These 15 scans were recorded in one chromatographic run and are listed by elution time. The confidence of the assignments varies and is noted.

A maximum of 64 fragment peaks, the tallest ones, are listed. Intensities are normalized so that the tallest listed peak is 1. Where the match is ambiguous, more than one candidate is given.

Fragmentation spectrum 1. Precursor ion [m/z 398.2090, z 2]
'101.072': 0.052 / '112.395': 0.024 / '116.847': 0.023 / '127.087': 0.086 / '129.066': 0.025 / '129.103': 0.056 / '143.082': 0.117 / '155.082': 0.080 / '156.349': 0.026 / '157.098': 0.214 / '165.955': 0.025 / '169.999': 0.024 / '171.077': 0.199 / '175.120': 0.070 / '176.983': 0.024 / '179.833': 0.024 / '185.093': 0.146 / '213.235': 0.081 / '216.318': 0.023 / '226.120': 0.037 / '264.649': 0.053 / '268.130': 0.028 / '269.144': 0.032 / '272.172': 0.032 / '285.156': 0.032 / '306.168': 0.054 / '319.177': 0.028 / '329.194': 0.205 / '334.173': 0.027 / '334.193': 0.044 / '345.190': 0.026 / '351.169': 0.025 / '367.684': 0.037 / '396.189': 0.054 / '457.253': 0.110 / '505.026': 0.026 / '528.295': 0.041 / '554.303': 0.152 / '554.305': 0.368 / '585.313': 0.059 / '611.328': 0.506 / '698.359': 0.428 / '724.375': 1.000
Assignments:
| m/z | ion |
|---|---|
| 101.072 | immonium Q |
| 127.087 | int GP-CO |
| 143.082 | int P[+15.9949]G-CO |
| 155.082 | int GP |
| 157.098 | a2+ |
| 171.077 | int P[+15.9949]G |
| 175.120 | y1+ |
| 185.093 | b2+ |
| 226.120 | int PQ |
| 268.130 | int P[+15.9949]GP |
| 269.144 | y5-NH3++ |
| 272.172 | y2+ |
| 306.168 | y6++ |
| 329.194 | y3+ |
| 396.189 | int P[+15.9949]GPQ |
| 457.253 | y4+ |
| 554.305 | y5+ |
| 611.328 | y6+ |
| 724.375 | y7+ |
Leading candidate: AP[+15.9949]GPQGPR (very likely, 90%)

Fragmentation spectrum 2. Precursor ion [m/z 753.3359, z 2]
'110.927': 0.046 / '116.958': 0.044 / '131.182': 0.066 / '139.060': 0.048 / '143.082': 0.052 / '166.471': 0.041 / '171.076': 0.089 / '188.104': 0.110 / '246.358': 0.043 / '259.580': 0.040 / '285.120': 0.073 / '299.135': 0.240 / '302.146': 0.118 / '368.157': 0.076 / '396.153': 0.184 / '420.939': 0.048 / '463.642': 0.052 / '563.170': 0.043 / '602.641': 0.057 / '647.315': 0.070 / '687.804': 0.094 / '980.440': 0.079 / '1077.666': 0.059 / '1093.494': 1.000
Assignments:
| m/z | ion |
|---|---|
| 143.082 | int GP[+15.9949]-CO |
| 171.076 | int GP[+15.9949] |
| 285.120 | b4+ |
| 299.135 | int P[+15.9949]GQ |
| 396.153 | b5-NH3+ |
| 647.315 | y6+ |
| 687.804 | y13-NH3++ |
| 980.440 | y9+ |
| 1093.494 | y10+ |
Leading candidate: GGP[+15.9949]GQP[+15.9949]GFEGEQGTR (long shot, 35%)

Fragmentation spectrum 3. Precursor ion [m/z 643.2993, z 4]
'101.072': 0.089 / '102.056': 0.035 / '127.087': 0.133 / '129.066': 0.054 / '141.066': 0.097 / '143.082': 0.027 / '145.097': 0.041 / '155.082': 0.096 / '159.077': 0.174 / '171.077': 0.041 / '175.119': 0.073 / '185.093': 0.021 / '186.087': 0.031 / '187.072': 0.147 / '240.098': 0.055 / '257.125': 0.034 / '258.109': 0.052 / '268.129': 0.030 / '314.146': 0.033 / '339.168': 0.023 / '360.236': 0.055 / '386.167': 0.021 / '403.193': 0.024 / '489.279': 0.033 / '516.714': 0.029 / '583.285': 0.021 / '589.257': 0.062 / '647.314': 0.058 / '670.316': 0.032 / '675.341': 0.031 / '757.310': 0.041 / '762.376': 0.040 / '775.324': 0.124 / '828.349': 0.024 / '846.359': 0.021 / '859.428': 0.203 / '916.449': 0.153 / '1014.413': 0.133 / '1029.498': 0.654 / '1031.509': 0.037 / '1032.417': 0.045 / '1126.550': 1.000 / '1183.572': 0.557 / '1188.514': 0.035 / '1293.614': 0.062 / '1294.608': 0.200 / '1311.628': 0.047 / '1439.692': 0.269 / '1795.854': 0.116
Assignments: none made
Leading candidate: none found

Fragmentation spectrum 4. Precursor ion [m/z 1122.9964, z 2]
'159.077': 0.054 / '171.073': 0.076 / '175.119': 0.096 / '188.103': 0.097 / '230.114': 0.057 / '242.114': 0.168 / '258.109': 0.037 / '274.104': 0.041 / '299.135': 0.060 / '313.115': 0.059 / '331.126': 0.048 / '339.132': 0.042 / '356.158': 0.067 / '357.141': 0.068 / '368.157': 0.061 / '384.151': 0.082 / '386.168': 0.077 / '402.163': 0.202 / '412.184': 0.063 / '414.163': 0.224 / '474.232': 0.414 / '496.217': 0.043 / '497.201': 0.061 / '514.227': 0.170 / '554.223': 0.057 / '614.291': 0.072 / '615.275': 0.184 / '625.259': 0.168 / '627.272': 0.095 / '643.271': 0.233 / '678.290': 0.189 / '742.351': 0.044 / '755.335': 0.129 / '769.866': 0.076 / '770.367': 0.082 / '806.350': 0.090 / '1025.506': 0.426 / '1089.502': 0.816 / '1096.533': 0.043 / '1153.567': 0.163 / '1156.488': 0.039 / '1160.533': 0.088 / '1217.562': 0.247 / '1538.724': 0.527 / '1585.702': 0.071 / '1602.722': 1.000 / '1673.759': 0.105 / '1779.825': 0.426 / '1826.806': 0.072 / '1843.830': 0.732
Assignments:
| m/z | ion |
|---|---|
| 159.077 | int TG |
| 175.119 | y1+ |
| 230.114 | int TGA |
| 242.114 | int GAP[+15.9949] |
| 258.109 | int P[+15.9949]GS |
| 274.104 | b3+ |
| 299.135 | int GAP[+15.9949]G |
| 313.115 | b4-H2O+ |
| 331.126 | b4+ |
| 384.151 | b5-H2O+ |
| 386.168 | int P[+15.9949]GSQ |
| 402.163 | b5+ |
| 412.184 | int P[+15.9949]GAP[+15.9949]G |
| 474.232 | y4+ |
| 497.201 | b6-H2O+ |
| 514.227 | int P[+15.9949]GSQGA |
| 554.223 | b7-H2O+ |
| 614.291 | y6-CH4SO+ |
| 615.275 | a8+ |
| 625.259 | b8-H2O+ |
| 643.271 | b8+ |
| 678.290 | y6+ |
| 742.351 | y7-CH4SO+ |
| 806.350 | y7+ |
| 1025.506 | y10-CH4SO+ |
| 1089.502 | y10+ |
| 1153.567 | y12-CH4SO+ |
| 1156.488 | b14+ |
| 1160.533 | y11+ |
| 1217.562 | y12+ |
| 1538.724 | y16-CH4SO+ |
| 1585.702 | y16-NH3+ |
| 1602.722 | y16+ |
| 1673.759 | y17+ |
| 1779.825 | y19-CH4SO+ |
| 1826.806 | y19-NH3+ |
| 1843.830 | y19+ |
Leading candidate: GDTGAP[+15.9949]GAP[+15.9949]GSQGAP[+15.9949]GLQGM[+15.9949]P[+15.9949]GER (likely, 75%)

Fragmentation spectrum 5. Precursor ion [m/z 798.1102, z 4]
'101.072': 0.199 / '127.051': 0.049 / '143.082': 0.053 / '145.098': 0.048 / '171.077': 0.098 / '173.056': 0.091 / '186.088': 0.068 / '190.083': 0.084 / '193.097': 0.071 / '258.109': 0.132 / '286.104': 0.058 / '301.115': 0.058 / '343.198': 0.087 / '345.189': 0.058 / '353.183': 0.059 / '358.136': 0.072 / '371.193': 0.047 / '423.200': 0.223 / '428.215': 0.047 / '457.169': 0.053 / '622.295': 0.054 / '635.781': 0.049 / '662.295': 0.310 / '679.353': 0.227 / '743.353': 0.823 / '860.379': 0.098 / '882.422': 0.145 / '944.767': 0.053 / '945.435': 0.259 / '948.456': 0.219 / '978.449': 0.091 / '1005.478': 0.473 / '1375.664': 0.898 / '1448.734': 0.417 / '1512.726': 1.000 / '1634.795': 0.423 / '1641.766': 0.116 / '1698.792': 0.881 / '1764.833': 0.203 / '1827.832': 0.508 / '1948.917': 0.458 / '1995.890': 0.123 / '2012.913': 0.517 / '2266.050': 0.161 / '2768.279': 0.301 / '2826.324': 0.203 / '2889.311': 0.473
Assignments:
| m/z | ion |
|---|---|
| 101.072 | immonium Q |
| 143.082 | int P[+15.9949]G-CO |
| 171.077 | int P[+15.9949]G |
| 173.056 | b2+ |
| 186.088 | int QG |
| 258.109 | int QE |
| 301.115 | b3+ |
| 345.189 | y3+ |
| 358.136 | b4+ |
| 371.193 | int SP[+15.9949]GL |
| 662.295 | y6+ |
| 944.767 | y28+++ |
| 978.449 | y19++ |
| 1448.734 | y15-CH4SO+ |
| 1512.726 | y15+ |
| 1634.795 | y17-CH4SO+ |
| 1641.766 | y16+ |
| 1698.792 | y17+ |
| 1827.832 | y18+ |
| 1948.917 | y20-CH4SO+ |
| 1995.890 | y20-NH3+ |
| 2012.913 | y20+ |
| 2266.050 | y23+ |
| 2768.279 | y28-CH4SO+ |
| 2889.311 | y29+ |
Leading candidate: GDQGPM[+15.9949]GHQGPVGQEGEP[+15.9949]GRPGSP[+15.9949]GLP[+15.9949]GM[+15.9949]P[+15.9949]GR (long shot, 10%); GDQGP[+15.9949]MGHQGPVGQEGEP[+15.9949]GRPGSP[+15.9949]GLP[+15.9949]GM[+15.9949]P[+15.9949]GR (long shot, 10%); GDQGP[+15.9949]MGHQGPVGQEGEPGRP[+15.9949]GSP[+15.9949]GLP[+15.9949]GM[+15.9949]P[+15.9949]GR (long shot, 10%); GDQGPMGHQGP[+15.9949]VGQEGEP[+15.9949]GRPGSP[+15.9949]GLP[+15.9949]GM[+15.9949]P[+15.9949]GR (long shot, 10%)
Localization is not certain.

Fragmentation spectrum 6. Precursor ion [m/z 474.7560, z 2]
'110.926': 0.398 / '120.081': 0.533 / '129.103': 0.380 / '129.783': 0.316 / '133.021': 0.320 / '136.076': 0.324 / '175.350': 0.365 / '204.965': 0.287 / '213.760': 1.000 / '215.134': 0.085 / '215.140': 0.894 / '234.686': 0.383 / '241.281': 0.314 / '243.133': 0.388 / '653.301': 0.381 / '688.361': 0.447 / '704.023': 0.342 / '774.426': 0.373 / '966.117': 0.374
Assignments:
| m/z | ion |
|---|---|
| 129.103 | y1-H2O+ |
| 243.133 | b4-NH3++ |
| 688.361 | y6+ |
Leading candidate: KMNKNNAK with an M+1 precursor (toss-up, 50%)

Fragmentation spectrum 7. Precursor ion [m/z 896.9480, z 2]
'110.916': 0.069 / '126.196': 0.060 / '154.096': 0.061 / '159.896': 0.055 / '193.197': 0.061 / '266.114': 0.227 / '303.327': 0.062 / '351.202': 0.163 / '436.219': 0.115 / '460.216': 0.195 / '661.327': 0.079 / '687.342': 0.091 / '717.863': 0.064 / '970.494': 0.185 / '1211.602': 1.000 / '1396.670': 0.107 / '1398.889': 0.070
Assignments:
| m/z | ion |
|---|---|
| 266.114 | b3-H2O+ |
| 436.219 | b5-H2O+ |
| 460.216 | y4+ |
| 661.327 | b7-H2O+ |
| 687.342 | y7+ |
| 970.494 | y10+ |
| 1211.602 | y13+ |
| 1396.670 | y15+ |
Leading candidate: EGPLGQPGSP[+15.9949]GLGGLP[+15.9949]GDR (toss-up, 40%)

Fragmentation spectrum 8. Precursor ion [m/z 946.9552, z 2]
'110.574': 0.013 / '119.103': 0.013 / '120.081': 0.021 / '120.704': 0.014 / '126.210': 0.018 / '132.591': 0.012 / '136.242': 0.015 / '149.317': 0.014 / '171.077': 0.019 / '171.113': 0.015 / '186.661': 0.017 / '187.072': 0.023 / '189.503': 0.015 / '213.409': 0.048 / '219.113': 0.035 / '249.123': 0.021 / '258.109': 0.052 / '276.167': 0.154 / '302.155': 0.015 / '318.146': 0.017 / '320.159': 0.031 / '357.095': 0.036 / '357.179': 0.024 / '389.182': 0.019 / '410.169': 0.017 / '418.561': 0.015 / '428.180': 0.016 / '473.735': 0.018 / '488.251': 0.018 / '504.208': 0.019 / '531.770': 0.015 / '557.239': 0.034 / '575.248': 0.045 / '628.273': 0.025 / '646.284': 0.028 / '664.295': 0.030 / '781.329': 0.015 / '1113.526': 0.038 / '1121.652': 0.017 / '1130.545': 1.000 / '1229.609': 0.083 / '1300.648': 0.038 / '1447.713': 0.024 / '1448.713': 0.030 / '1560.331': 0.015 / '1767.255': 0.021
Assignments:
| m/z | ion |
|---|---|
| 120.081 | immonium F |
| 171.113 | int AV |
| 187.072 | b2+ |
| 219.113 | int FA |
| 249.123 | int TF |
| 258.109 | b3+ |
| 276.167 | y2+ |
| 320.159 | int TFA |
| 428.180 | b5-H2O+ |
| 473.735 | y9++ |
| 575.248 | b6-H2O+ |
| 646.284 | b7-H2O+ |
| 664.295 | b7+ |
| 1113.526 | y11-NH3+ |
| 1130.545 | y11+ |
| 1229.609 | y12+ |
| 1300.648 | y13+ |
| 1447.713 | y14+ |
| 1448.713 | y14+ M+1 |
Leading candidate: AN[+0.9840]ASTFAVPSPVSNSADTR (very likely, 90%)

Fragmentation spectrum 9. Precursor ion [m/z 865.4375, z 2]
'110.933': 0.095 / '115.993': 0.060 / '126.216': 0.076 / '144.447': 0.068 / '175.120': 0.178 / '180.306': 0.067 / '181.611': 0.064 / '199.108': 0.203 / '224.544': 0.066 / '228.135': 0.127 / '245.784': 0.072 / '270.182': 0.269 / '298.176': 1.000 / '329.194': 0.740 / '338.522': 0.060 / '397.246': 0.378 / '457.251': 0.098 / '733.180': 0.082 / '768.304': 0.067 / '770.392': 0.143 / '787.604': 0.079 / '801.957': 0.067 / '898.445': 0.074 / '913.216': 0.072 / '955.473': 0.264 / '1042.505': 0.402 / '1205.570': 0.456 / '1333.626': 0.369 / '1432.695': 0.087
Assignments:
| m/z | ion |
|---|---|
| 175.120 | y1+ |
| 199.108 | b2+ |
| 228.135 | int VQ |
| 270.182 | a3+ |
| 298.176 | b3+ |
| 329.194 | y3+ |
| 397.246 | b4+ |
| 457.251 | y4+ |
| 770.392 | y7+ |
| 898.445 | y8+ |
| 955.473 | y9+ |
| 1042.505 | y10+ |
| 1205.570 | y11+ |
| 1333.626 | y12+ |
| 1432.695 | y13+ |
Leading candidate: [+27.9949]-VAVVQYSGQGQQQPGR (very likely, 90%)

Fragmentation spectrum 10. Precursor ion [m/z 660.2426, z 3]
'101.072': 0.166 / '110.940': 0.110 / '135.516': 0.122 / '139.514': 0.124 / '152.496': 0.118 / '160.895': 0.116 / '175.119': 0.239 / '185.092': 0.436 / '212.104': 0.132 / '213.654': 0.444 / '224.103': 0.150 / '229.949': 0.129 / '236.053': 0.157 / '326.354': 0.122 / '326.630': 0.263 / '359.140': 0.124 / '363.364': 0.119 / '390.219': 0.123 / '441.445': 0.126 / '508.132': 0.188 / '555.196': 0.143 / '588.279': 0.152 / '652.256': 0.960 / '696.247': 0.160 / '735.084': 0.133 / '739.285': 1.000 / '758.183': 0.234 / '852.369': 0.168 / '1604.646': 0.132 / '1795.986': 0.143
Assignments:
| m/z | ion |
|---|---|
| 101.072 | immonium Q |
| 175.119 | y1+ |
| 185.092 | int PS |
| 212.104 | b2+ |
| 326.630 | y6++ |
| 359.140 | b3+ |
| 508.132 | b4+ |
| 555.196 | y5+ |
| 652.256 | y6+ |
| 739.285 | y7+ |
| 758.183 | b6+ |
| 852.369 | y8+ |
Leading candidate: PNM[+15.9949]C[+45.9877]TC[+45.9877]PSGQISPSC[+45.9877]GSR (very likely, 90%); P[+15.9949]NMC[+45.9877]TC[+45.9877]PSGQISPSC[+45.9877]GSR (long shot, 5%)
Localization is not certain.

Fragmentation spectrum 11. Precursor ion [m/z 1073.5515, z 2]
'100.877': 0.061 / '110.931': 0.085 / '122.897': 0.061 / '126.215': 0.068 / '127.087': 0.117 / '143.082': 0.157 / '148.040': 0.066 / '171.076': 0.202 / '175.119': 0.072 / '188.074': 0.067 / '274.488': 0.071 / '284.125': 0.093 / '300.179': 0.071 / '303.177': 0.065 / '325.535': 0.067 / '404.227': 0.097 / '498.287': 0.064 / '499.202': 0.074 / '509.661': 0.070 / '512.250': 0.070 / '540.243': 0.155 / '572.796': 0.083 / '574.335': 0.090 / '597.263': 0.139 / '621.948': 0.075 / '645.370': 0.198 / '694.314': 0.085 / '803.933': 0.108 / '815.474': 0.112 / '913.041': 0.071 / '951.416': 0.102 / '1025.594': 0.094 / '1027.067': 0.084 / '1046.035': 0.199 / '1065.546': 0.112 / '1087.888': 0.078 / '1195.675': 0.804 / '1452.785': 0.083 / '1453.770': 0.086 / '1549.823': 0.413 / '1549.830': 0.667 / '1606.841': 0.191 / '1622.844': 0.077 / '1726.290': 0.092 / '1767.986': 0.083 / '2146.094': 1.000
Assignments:
| m/z | ion |
|---|---|
| 143.082 | a2+ |
| 171.076 | b2+ |
| 175.119 | y1+ |
| 284.125 | b3+ |
| 303.177 | y3+ |
| 404.227 | y4+ |
| 512.250 | a6+ |
| 540.243 | b6+ |
| 574.335 | y6+ |
| 597.263 | b7+ |
| 645.370 | y7+ |
| 694.314 | b8+ |
| 803.933 | y18++ |
| 815.474 | y9+ |
| 951.416 | b11+ |
| 1025.594 | y11+ |
| 1195.675 | y13+ |
| 1452.785 | y16+ |
| 1549.830 | y17+ |
| 1606.841 | y18+ |
| 2146.094 | parent+ |
Leading candidate: GP[+15.9949]P[+15.9949]GAQGPP[+15.9949]GSP[+15.9949]GPLGIAGLTGAR (likely, 70%)

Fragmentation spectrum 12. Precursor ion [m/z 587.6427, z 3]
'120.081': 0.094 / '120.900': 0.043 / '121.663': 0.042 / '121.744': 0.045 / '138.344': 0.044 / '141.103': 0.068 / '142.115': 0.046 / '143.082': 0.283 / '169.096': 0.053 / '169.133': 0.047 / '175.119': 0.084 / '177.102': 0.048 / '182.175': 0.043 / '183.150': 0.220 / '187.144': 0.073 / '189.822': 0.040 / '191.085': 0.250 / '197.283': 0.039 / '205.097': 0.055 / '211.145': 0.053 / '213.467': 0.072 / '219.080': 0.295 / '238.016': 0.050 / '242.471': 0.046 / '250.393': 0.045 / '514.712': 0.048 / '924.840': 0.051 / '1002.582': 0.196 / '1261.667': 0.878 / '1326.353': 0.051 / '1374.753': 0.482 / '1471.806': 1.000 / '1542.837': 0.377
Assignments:
| m/z | ion |
|---|---|
| 120.081 | immonium F |
| 141.103 | int AP-CO |
| 169.096 | int AP |
| 175.119 | y1+ |
| 183.150 | int PI-CO |
| 191.085 | a2+ |
| 211.145 | int PI |
| 219.080 | b2+ |
| 1002.582 | y8+ |
| 1261.667 | y11+ |
| 1374.753 | y12+ |
| 1471.806 | y13+ |
| 1542.837 | y14+ |
Leading candidate: SMAPISGDNIRPFISR (likely, 70%)

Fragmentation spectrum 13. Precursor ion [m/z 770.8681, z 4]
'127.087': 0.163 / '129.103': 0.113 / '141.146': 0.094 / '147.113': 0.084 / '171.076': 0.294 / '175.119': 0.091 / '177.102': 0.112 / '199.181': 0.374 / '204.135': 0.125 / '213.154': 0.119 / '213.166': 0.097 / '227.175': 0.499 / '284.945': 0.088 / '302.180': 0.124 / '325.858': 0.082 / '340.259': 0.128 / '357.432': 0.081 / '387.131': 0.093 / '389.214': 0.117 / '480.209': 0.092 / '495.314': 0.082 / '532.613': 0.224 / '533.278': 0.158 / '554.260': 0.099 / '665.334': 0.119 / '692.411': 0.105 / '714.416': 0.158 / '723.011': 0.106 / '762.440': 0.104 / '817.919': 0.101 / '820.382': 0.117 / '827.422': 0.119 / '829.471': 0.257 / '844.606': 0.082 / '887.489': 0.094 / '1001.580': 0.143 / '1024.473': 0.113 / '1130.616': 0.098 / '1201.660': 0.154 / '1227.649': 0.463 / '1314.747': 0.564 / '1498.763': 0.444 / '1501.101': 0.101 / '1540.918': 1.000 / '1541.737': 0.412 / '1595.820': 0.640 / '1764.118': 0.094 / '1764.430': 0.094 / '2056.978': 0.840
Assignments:
| m/z | ion |
|---|---|
| 175.119 | y1+ |
| 177.102 | a2+ |
| 480.209 | int PP[+15.9949]GPD |
| 532.613 | y15+++ |
| 692.411 | y6+ |
| 817.919 | y16-H2O++ |
| 829.471 | y7+ |
| 1024.473 | b11+ |
| 1227.649 | y11+ |
| 1498.763 | y14+ |
| 1595.820 | y15+ |
| 2056.978 | y20+ |
Leading candidate: GFP[+15.9949]GPP[+15.9949]GPDGLP[+15.9949]GSM[+15.9949]GPP[+15.9949]GTPSVDHGFLVTR (long shot, 30%)

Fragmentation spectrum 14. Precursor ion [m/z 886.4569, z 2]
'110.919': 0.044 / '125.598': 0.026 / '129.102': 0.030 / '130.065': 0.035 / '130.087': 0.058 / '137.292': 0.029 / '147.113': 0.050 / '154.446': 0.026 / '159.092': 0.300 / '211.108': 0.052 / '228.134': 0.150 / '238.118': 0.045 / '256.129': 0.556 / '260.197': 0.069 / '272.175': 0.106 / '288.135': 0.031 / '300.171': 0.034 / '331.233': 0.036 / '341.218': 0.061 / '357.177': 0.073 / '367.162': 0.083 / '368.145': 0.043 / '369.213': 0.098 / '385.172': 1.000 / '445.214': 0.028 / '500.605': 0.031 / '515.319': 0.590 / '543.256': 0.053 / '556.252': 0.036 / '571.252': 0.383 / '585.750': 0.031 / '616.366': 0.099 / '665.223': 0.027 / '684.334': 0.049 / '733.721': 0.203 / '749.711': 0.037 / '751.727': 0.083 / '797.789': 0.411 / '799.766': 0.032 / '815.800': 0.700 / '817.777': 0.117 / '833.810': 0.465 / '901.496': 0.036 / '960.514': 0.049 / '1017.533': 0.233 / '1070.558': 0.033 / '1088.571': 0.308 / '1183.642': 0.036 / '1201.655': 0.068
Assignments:
| m/z | ion |
|---|---|
| 129.102 | y1-H2O+ |
| 130.087 | y1-NH3+ |
| 147.113 | y1+ |
| 159.092 | immonium W |
| 228.134 | a2+ |
| 238.118 | b2-H2O+ |
| 256.129 | b2+ |
| 260.197 | y2+ |
| 272.175 | int WI-CO |
| 288.135 | int TW |
| 300.171 | int WI |
| 331.233 | y3+ |
| 357.177 | a3+ |
| 367.162 | b3-H2O+ |
| 368.145 | b3-NH3+ |
| 369.213 | int PSAL |
| 385.172 | b3+ |
| 515.319 | y5+ |
| 543.256 | a4+ |
| 571.252 | b4+ |
| 616.366 | y6+ |
| 684.334 | b5+ |
| 960.514 | y9+ |
| 1017.533 | y10+ |
| 1070.558 | y11-H2O+ |
| 1088.571 | y11+ |
| 1183.642 | y12-H2O+ |
| 1201.655 | y12+ |
Leading candidate: [+27.9949]-NLEWIAGGTWTPSALK (very likely, 85%)

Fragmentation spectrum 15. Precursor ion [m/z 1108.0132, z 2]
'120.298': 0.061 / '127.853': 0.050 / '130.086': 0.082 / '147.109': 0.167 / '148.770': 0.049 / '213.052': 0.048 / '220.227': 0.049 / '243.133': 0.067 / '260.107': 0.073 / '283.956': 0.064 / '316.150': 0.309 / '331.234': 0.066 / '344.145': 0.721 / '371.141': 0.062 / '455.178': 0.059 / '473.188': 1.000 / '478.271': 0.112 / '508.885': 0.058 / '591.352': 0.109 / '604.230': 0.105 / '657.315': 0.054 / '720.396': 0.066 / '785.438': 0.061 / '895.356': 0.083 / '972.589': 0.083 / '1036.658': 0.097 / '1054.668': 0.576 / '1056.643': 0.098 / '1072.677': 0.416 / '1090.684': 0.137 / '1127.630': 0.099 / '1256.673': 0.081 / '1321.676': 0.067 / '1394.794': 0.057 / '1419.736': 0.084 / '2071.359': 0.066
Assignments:
| m/z | ion |
|---|---|
| 130.086 | y1-NH3+ |
| 213.052 | b2-H2O+ |
| 243.133 | int LE |
| 260.107 | int MQ |
| 316.150 | a3+ |
| 331.234 | y3+ |
| 344.145 | b3+ |
| 455.178 | b4-H2O+ |
| 473.188 | b4+ |
| 478.271 | y4+ |
| 591.352 | y5+ |
| 604.230 | b5+ |
| 720.396 | y6+ |
| 785.438 | y7-CH4SO+ |
| 895.356 | b7+ |
| 1127.630 | y10-CH4SO+ |
| 1256.673 | y11-CH4SO+ |
| 1419.736 | y12-CH4SO+ |
Leading candidate: [+27.9949]-SDLEMQYETLQEELM[+15.9949]ALK (toss-up, 40%)

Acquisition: The sample was obtained from Mus musculus. ECM proteins solubilised in urea/SDS, reduced (TCEP), alkylated (MMTS), deglycosylated (PNGaseF), S-Trap trypsin digestion, C18 desalting; nano-LC C18 70 min gradient, Q Exactive HF-X data-dependent MS2, label-free quantification, repeated injections. The digesting enzyme was trypsin. Instrument for these spectra: Q Exactive HF-X.